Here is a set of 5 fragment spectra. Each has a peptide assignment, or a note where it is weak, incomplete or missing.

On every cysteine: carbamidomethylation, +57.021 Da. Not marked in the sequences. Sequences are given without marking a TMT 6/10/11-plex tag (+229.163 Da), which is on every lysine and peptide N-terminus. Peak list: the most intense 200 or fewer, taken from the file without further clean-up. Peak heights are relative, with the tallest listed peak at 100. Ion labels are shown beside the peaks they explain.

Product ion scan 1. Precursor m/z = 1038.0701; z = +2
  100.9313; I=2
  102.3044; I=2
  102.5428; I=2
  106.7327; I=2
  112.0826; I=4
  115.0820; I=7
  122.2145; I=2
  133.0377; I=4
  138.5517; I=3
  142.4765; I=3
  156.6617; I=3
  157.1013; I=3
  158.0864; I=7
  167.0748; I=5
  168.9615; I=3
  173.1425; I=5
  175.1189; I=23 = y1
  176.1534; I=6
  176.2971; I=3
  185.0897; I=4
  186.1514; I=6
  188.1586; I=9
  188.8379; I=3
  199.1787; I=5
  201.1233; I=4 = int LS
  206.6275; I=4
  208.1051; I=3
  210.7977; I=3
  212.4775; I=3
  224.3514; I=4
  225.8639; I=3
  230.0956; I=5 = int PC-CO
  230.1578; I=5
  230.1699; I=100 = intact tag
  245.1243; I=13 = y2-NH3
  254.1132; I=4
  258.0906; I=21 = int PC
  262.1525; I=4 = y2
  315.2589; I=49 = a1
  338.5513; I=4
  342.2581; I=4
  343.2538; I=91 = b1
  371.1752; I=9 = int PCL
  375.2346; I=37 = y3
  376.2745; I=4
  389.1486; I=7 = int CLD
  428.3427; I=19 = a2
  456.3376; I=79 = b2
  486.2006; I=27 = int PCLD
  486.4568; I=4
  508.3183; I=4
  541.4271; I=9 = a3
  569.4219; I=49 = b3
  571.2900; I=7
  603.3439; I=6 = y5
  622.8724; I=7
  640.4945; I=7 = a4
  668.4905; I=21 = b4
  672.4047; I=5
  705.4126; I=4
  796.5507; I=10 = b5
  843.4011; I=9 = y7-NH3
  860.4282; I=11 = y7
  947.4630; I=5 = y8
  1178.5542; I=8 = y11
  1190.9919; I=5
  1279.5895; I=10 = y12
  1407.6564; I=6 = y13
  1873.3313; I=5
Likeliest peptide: LLLVQTGSSSPCLDLSR
Conf.: very high, 99%
Error: -1.9 ppm; Explained intensity: 78%; Source protein: 4'-phosphopantetheine phosphatase (PANK4, Q9NVE7); Neutral mass: 2074.126 Da

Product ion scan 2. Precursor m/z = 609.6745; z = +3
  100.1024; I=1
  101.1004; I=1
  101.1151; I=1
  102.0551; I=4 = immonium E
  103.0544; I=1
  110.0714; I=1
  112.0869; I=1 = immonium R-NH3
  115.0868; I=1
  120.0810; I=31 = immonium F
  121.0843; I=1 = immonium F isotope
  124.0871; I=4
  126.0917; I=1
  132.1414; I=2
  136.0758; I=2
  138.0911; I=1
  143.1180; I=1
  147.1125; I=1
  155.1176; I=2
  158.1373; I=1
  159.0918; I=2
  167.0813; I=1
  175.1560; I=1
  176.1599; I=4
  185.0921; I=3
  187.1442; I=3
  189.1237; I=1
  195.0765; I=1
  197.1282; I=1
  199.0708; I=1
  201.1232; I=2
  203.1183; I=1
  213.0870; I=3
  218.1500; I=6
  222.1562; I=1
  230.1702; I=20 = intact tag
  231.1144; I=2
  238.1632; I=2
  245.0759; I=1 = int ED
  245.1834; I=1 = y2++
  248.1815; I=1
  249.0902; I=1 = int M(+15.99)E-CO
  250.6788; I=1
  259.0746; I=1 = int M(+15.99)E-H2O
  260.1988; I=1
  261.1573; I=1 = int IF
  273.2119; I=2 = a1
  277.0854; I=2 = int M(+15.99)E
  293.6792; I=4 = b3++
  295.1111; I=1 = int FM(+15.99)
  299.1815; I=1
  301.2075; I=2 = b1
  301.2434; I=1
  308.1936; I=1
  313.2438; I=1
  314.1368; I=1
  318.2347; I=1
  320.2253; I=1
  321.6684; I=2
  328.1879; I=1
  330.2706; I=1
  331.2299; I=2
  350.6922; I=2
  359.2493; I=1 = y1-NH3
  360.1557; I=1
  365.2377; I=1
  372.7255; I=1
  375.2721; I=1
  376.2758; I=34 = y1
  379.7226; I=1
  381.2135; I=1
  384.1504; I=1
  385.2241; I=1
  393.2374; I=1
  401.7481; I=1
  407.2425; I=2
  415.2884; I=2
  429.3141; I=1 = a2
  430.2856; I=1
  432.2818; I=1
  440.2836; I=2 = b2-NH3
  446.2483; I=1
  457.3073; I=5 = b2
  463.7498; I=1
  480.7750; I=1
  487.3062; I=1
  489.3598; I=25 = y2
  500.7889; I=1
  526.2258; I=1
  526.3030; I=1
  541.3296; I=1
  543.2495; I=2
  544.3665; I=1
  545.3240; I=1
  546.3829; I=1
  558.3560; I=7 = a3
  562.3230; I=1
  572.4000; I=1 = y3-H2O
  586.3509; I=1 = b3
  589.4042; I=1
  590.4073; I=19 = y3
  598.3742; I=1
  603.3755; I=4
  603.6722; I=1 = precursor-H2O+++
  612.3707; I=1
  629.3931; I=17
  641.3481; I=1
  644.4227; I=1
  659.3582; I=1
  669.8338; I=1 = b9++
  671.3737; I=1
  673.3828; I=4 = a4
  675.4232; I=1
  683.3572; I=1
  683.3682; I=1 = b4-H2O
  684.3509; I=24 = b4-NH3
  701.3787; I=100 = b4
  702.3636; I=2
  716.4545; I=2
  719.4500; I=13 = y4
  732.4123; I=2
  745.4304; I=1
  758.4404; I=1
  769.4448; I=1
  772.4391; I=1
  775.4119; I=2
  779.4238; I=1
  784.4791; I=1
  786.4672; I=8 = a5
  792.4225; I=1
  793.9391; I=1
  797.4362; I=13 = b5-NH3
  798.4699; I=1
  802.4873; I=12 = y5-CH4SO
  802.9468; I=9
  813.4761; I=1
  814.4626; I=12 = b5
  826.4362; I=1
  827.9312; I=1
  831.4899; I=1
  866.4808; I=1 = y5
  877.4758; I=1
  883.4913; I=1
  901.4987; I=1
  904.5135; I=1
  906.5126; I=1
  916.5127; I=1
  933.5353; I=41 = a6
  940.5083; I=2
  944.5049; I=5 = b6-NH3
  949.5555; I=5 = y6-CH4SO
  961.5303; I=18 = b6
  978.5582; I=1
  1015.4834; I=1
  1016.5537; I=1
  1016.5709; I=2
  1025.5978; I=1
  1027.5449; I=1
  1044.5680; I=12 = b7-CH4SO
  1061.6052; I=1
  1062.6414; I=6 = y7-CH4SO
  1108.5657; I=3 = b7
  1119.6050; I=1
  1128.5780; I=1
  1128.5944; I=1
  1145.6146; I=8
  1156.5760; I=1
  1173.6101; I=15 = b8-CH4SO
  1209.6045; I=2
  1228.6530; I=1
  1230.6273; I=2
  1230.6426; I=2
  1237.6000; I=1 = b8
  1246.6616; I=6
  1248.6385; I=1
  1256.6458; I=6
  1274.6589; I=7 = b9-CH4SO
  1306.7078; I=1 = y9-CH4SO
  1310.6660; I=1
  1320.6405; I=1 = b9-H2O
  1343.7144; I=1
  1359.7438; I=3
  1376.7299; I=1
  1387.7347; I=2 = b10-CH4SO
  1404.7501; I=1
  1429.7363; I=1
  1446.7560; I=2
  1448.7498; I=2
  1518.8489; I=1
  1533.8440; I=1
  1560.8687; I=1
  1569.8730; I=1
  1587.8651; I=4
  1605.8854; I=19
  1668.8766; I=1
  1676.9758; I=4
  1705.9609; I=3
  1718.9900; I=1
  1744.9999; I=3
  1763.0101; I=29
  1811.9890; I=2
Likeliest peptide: AREDIFM(+15.99)ETLK
Conf.: very high, 99%
Error: +0.2 ppm; Explained intensity: 64%; Source protein: Zinc-alpha-2-glycoprotein (AZGP1, P25311); Neutral mass: 1826.002 Da

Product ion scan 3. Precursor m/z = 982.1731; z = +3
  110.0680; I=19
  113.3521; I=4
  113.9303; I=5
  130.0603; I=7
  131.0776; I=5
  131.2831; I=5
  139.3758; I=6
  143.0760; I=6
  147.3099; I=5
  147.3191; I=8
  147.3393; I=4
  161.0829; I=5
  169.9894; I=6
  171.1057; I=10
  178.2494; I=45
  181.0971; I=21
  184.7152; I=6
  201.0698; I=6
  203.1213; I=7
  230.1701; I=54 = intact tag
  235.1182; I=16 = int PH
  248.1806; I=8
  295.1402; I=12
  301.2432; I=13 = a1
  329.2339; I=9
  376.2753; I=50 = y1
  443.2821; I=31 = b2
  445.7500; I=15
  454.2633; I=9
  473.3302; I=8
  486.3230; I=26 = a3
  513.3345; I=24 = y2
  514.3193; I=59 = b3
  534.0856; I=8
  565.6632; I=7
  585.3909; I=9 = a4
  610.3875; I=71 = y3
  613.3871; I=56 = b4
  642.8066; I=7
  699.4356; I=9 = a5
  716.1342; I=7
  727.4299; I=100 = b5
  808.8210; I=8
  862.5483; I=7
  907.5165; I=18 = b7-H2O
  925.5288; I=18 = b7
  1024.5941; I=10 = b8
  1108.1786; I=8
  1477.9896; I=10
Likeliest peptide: VNAVNPTVVM(+15.99)TSMGQATWSDPHK
Conf.: low, 50%
Other possibilities: VNAVNPTVVMTSM(+15.99)GQATWSDPHK, low, 40%
Localization is not certain.
Source protein: L-xylulose reductase (DCXR, Q7Z4W1); Neutral mass: 2943.497 Da

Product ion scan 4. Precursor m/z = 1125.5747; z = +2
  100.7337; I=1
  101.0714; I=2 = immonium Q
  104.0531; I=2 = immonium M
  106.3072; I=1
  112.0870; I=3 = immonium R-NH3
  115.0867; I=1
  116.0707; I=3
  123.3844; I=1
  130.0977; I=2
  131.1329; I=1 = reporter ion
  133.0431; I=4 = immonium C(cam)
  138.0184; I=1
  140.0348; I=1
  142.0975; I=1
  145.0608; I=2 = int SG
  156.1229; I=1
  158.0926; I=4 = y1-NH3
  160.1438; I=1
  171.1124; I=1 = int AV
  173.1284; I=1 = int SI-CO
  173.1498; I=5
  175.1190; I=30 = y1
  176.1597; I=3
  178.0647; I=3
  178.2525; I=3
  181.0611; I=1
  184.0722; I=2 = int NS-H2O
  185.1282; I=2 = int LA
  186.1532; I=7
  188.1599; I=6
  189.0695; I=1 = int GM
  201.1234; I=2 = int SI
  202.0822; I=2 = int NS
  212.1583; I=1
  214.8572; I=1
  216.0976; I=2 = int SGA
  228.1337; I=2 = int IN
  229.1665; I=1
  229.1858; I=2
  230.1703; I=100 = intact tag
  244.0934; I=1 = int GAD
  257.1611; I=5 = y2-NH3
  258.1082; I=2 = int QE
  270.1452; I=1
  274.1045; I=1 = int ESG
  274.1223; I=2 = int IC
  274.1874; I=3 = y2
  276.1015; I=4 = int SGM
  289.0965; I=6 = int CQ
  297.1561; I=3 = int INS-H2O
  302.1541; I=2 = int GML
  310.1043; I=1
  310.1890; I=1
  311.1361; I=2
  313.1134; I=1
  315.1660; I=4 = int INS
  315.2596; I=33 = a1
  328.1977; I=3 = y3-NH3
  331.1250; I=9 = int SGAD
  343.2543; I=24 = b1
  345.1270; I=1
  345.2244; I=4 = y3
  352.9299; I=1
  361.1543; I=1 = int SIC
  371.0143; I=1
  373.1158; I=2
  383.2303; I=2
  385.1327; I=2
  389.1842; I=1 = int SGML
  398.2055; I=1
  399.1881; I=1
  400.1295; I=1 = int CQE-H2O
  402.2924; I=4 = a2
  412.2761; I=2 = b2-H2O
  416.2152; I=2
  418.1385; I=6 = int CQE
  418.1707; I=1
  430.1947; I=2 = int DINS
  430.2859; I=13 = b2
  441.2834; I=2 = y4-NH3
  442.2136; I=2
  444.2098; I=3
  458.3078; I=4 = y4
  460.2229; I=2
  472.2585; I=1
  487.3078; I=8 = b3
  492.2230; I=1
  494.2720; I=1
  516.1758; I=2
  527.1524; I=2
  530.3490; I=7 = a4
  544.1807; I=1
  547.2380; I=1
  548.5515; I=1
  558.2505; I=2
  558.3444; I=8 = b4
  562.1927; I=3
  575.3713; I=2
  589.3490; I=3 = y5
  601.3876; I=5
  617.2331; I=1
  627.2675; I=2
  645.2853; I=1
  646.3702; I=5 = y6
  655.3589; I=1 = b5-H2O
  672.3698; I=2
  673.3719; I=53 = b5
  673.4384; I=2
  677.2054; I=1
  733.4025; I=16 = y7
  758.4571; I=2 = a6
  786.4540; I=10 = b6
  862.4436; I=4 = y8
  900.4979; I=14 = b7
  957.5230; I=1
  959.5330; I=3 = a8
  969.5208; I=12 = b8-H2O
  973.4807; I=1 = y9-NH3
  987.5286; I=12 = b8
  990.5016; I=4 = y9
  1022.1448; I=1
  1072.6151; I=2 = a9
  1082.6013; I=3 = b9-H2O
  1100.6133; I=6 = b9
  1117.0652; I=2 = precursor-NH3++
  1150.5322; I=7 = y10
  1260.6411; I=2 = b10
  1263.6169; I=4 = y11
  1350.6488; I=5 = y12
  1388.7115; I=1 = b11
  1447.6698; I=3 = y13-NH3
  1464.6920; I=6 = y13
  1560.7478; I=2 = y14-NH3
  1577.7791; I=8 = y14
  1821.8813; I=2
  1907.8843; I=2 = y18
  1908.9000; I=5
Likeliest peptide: ISGADINSICQESGMLAVR
Conf.: very high, 99%
Error: +0.1 ppm; Explained intensity: 81%; Source protein: 26S proteasome regulatory subunit 6B (PSMC4, P43686); Neutral mass: 2249.135 Da

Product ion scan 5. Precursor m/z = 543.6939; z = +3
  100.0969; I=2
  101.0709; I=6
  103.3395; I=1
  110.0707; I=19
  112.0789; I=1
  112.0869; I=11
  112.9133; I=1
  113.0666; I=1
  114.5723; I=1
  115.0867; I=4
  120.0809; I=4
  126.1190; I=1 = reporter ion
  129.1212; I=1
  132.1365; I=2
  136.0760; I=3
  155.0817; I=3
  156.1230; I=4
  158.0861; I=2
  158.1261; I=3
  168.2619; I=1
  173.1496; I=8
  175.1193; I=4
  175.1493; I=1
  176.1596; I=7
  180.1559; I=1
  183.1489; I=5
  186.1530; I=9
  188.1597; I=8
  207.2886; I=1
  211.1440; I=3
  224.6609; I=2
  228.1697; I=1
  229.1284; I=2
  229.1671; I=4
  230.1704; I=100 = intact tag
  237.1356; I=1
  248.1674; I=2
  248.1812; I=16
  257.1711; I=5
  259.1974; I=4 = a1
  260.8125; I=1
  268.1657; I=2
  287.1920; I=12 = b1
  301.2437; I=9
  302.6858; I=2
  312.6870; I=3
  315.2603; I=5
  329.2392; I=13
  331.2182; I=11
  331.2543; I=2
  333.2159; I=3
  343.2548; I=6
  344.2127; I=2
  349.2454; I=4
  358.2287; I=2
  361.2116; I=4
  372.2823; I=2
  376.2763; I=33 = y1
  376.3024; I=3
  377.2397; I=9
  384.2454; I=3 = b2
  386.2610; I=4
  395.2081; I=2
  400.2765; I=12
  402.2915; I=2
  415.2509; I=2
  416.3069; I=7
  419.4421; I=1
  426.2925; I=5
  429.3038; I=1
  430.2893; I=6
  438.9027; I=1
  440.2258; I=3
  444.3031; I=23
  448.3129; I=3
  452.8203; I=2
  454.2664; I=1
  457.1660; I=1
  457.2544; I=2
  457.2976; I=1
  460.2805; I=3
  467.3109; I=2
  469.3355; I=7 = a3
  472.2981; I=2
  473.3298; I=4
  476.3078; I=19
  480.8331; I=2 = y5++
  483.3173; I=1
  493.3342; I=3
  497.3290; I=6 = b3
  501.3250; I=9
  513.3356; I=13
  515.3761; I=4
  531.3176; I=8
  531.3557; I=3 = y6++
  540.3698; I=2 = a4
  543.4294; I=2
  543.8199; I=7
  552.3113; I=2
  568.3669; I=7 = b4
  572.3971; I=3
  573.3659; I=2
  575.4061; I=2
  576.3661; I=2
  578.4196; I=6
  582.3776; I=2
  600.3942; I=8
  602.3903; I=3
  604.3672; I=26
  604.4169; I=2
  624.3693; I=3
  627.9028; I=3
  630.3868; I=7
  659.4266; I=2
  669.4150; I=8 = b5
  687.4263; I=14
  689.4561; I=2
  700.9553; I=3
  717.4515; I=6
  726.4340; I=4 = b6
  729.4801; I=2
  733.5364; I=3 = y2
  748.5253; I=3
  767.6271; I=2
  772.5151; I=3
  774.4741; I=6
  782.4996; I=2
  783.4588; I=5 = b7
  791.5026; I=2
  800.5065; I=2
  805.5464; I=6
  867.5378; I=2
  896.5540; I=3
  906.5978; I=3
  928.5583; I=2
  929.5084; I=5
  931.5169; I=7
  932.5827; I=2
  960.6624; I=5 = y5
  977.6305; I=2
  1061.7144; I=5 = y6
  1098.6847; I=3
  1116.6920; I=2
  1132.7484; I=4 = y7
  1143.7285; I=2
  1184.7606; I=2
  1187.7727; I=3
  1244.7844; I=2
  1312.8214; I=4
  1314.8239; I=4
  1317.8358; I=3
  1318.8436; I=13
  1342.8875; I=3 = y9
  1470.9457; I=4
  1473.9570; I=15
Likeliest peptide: GPLATGGIKK
Conf.: very high, 99%
Error: +0.3 ppm; Explained intensity: 26%; Neutral mass: 1628.060 Da

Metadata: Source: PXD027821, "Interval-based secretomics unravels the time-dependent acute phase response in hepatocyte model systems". Derived from Homo sapiens. The study measures time-resolved protein secretion of the hepatocyte cell lines HepG2 and HepaRG after acute-phase stimulation with IL1b or IL6, using short serum-free collection windows over several days. It also tests ADAM and matrix metalloprotease inhibitors, such as TAPI-0, for their effect on cell surface shedding. Samples were multiplexed with TMT labels. Protease: trypsin. Acquisition was done on Q Exactive.